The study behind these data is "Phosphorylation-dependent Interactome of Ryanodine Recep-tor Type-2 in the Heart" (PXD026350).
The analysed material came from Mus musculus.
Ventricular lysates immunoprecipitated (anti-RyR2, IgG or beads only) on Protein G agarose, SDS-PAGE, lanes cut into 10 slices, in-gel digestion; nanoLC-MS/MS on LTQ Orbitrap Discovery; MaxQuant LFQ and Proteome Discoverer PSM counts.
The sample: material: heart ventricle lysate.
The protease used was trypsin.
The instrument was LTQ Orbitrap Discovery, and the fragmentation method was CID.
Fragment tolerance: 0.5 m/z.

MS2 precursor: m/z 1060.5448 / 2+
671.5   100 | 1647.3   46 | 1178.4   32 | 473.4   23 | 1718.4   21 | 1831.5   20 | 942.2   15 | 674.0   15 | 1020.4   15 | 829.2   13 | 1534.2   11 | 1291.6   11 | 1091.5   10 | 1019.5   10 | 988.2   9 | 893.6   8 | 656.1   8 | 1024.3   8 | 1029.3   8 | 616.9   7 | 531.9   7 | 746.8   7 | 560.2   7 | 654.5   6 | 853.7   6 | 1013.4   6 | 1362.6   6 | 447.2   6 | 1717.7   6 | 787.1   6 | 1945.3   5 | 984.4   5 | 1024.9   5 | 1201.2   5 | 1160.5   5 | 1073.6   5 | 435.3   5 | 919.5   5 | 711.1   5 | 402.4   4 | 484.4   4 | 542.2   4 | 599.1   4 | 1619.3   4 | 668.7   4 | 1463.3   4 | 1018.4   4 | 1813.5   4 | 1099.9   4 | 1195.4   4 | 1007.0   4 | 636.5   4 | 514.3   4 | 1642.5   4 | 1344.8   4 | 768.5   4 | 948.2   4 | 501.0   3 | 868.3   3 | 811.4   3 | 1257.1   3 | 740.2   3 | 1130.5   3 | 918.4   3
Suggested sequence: no confident match
Neutral mass: 2119.075 Da